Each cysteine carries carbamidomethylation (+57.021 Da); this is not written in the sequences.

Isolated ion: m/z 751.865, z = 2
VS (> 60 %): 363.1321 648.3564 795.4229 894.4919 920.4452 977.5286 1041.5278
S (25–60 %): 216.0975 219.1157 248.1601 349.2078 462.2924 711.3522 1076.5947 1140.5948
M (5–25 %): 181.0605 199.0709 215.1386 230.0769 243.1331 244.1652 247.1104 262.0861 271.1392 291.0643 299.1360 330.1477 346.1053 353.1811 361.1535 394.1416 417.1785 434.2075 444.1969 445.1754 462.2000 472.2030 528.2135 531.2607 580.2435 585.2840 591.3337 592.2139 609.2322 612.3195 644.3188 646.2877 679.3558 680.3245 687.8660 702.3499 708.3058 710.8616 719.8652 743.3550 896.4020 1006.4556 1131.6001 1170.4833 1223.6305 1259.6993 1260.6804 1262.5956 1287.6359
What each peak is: b2-NH3 199.0709; int IT 215.1386; b2 216.0975; int M(ox)V-CO 219.1157; int EI 243.1331; int M(ox)V 247.1104; y2 248.1601; int NM(ox) 262.0861; b3-CH4SO 299.1360; b3-NH3 346.1053; y3 349.2078; int NM(ox)V 361.1535; b3 363.1321; a4 434.2075; b4-NH3 445.1754; b4 462.2000; y4 462.2924; y5 591.3337; b5-NH3 592.2139; b5 609.2322; y11-CH4SO++ 612.3195; y11++ 644.3188; y6 648.3564; b6 708.3058; precursor-CH4SO++ 719.8652; precursor-NH3++ 743.3550; y7 795.4229; y8 894.4919; y9-CH4SO 977.5286; y9 1041.5278; y10-CH4SO 1076.5947; y10 1140.5948; y11-CH4SO 1223.6305; y11 1287.6359
Match: TNM(ox)VM(ox)VFGEITTK
Assignment confidence: 99%
Competing matches: nothing close
PTMs: oxidation on M3 and oxidation on M5 | Molecular formula: C64H107N15O22S2 | Monoisotopic mass: 1501.7157 Da | Observed mass: 1501.715 Da

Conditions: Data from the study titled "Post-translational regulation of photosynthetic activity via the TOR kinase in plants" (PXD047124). The sample analysed here came from Nicotiana benthamiana. Experimental condition: material: leaf; treatment: biotin labelling; time: 30 min; extract: streptavidin enrichment of biotinylated proteins. Protein cleavage by trypsin. Fragmentation was carried out by HCD, with Q Exactive as the instrument.